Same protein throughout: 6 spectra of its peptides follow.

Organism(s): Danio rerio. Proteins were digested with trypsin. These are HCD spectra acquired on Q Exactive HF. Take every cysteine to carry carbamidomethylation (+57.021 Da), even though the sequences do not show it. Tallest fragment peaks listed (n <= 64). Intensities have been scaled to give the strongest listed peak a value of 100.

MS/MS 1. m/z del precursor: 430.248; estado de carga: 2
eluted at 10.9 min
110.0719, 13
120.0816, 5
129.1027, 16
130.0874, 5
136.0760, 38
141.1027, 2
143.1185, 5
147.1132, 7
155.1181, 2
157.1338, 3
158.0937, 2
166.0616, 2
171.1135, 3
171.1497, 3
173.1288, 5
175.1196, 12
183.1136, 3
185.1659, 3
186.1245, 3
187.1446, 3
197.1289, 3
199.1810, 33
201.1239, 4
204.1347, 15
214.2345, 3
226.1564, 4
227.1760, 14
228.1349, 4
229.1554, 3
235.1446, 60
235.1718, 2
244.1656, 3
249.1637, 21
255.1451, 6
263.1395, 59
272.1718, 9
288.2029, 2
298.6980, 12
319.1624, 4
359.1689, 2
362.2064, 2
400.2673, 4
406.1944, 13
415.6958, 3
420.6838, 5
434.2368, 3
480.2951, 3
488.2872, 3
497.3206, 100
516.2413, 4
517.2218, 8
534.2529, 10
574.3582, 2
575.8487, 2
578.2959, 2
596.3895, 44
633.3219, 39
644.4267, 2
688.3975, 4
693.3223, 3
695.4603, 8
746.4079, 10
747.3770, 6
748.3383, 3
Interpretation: LLVQSDGK, near certain, 99%
Assigned peaks: 129.1027 (y1-H2O) | 130.0874 (y1-NH3) | 147.1132 (y1) | 186.1245 (y2-H2O) | 199.1810 (a2) | 204.1347 (y2) | 227.1760 (b2) | 319.1624 (y3) | 406.1944 (y4) | 516.2413 (y5-H2O) | 517.2218 (y5-NH3) | 534.2529 (y5) | 633.3219 (y6) | 746.4079 (y7)
Further peaks fit a co-eluting peptide: YVVPKPR [z=2] - 175.1196 (y1) | 263.1395 (b2) | 272.1718 (y2) | 362.2064 (b3) | 400.2673 (y3) | 497.3206 (y4) | 596.3895 (y5) | 695.4603 (y6)

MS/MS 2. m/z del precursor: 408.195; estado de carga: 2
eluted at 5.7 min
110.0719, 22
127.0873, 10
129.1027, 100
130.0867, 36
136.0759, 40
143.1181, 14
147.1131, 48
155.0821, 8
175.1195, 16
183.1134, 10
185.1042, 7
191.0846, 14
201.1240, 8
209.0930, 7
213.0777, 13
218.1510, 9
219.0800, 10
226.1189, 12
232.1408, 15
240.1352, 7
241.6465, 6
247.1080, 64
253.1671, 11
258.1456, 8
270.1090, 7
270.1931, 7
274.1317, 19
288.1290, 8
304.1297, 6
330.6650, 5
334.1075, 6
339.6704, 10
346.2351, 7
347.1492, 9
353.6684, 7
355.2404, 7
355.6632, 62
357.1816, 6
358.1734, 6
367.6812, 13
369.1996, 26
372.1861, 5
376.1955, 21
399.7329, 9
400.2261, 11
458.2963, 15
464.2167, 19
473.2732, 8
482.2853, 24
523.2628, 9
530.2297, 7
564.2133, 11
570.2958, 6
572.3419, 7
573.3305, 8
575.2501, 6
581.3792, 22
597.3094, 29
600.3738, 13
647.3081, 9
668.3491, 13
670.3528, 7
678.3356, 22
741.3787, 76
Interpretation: M[Oxidation]ADIHGR, near certain, 99%
Assigned peaks: 110.0719 (immonium H) | 155.0821 (b2-CH4SO) | 175.1195 (y1) | 191.0846 (a2) | 219.0800 (b2) | 232.1408 (y2) | 241.6465 (y4++) | 270.1090 (b3-CH4SO) | 334.1075 (b3) | 369.1996 (y3) | 376.1955 (p-CH4SO++) | 482.2853 (y4) | 597.3094 (y5) | 668.3491 (y6)

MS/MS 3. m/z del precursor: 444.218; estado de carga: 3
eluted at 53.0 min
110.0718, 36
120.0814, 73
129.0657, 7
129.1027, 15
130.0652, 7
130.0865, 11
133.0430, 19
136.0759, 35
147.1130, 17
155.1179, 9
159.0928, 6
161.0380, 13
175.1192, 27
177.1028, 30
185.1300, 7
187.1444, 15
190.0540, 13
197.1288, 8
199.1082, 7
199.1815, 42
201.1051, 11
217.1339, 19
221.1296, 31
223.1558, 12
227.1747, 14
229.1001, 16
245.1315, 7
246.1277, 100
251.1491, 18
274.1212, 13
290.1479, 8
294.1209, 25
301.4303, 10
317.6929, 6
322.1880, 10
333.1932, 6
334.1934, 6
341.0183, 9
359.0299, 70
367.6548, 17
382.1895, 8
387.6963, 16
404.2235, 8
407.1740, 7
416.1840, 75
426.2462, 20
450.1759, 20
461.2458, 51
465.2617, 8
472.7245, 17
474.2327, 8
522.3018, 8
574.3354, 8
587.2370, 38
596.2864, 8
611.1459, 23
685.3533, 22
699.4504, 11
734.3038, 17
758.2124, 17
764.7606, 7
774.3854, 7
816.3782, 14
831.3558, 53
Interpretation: CILLPFHCDR, near certain, 99%
Assigned peaks: 110.0718 (immonium H) | 120.0814 (immonium F) | 133.0430 (a1) | 175.1192 (y1) | 199.1815 (internal-IL-CO) | 227.1747 (internal-IL) | 246.1277 (a2) | 274.1212 (b2) | 290.1479 (y2) | 294.1209 (y4++) | 367.6548 (y5++) | 382.1895 (internal-PFH) | 407.1740 (y6-H2O++) | 416.1840 (y6++) | 450.1759 (y3) | 472.7245 (y7++) | 587.2370 (y4) | 734.3038 (y5) | 831.3558 (y6)

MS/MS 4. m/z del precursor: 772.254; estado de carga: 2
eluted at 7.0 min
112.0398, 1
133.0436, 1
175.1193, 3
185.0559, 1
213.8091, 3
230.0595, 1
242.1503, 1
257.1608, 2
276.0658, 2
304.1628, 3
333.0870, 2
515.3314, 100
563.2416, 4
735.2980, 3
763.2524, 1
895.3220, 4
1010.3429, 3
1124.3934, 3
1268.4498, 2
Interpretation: CDGSNDCGDGSDER, near certain, 99%
Assigned peaks: 133.0436 (a1) | 175.1193 (y1) | 276.0658 (b2) | 304.1628 (y2) | 333.0870 (b3) | 563.2416 (y5) | 735.2980 (y7) | 763.2524 (p-H2O++) | 895.3220 (y8) | 1010.3429 (y9) | 1124.3934 (y10) | 1268.4498 (y12)

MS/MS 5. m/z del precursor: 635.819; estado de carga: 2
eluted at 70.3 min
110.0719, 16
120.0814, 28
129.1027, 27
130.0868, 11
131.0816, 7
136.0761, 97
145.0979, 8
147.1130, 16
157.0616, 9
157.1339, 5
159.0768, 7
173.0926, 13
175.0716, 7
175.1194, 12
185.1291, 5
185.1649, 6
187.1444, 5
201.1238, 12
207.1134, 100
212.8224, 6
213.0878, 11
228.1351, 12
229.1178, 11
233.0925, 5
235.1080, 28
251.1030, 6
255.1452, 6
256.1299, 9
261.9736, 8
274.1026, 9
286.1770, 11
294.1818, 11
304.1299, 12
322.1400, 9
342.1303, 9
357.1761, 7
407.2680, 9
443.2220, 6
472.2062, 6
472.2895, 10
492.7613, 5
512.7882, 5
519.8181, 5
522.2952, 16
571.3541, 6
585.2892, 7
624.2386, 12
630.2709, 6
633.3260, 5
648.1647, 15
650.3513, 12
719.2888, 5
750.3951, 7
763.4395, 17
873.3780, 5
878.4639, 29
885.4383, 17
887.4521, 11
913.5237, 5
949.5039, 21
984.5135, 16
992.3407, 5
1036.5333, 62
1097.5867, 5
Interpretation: AYSADLQDLFK, near certain, 99%
Assigned peaks: 120.0814 (immonium F) | 129.1027 (y1-H2O) | 130.0868 (y1-NH3) | 131.0816 (internal-SA-CO) | 136.0761 (immonium Y) | 147.1130 (y1) | 159.0768 (internal-SA) | 201.1238 (internal-DL-CO) | 207.1134 (a2) | 229.1178 (internal-DL) | 233.0925 (internal-YS-H2O) | 235.1080 (b2) | 251.1030 (internal-YS) | 274.1026 (internal-SAD) | 294.1818 (y2) | 304.1299 (b3-H2O) | 322.1400 (b3) | 357.1761 (internal-DLQ) | 407.2680 (y3) | 472.2062 (internal-DLQD) | 522.2952 (y4) | 633.3260 (y5-NH3) | 650.3513 (y5) | 763.4395 (y6) | 878.4639 (y7) | 949.5039 (y8) | 1036.5333 (y9)
Further peaks fit a co-eluting peptide: TAIVHLFEWR [z=2] - 173.0926 (b2) | 175.1194 (y1) | 286.1770 (b3) | 750.3951 (y5) | 887.4521 (y6) | 1097.5867 (b9)

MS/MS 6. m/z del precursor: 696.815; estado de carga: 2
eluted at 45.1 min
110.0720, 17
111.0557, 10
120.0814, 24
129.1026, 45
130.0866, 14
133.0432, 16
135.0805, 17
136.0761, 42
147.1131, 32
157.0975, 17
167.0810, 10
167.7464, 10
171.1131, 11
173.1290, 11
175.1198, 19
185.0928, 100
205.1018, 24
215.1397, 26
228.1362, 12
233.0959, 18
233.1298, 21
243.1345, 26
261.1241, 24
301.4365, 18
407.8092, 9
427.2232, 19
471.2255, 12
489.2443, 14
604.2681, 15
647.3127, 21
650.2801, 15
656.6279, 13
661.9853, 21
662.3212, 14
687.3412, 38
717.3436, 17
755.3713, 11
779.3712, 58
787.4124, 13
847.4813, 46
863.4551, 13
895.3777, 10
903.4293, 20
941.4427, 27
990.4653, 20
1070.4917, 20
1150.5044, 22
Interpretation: IECSWLDGQER, near certain, 99%
Assigned peaks: 133.0432 (immonium C(cam)) | 175.1198 (y1) | 215.1397 (a2) | 243.1345 (b2) | 471.2255 (y4-H2O) | 489.2443 (y4) | 604.2681 (y5) | 717.3436 (y6) | 903.4293 (y7) | 990.4653 (y8) | 1150.5044 (y9)

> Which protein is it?
Low-density lipoprotein receptor-related protein 2 (lrp2b, A0A8M9Q8X3).